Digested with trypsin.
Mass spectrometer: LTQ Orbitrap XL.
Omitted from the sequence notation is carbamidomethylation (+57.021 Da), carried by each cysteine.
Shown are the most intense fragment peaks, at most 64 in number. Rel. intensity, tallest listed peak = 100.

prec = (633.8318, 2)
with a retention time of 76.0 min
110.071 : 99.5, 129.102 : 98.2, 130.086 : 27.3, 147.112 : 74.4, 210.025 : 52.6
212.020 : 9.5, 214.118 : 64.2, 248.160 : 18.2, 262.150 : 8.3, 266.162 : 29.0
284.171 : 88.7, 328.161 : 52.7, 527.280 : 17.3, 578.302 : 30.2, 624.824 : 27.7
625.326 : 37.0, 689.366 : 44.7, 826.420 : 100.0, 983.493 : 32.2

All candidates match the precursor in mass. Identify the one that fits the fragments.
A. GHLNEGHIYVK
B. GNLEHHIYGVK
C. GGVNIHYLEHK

It is C, GGVNIHYLEHK.

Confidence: 0.99
Interpreted peaks: imm(H) (110.071), y1-H2O (129.102), y1-NH3 (130.086), y1 (147.112), b3 (214.118), y2-H2O (266.162), y2 (284.171), b4 (328.161), y8 2+ (527.280), b6 (578.302), p-H2O 2+ (624.824), p-H2O 2+ M+1 (625.326), y5 (689.366), y6 (826.420), b9 (983.493)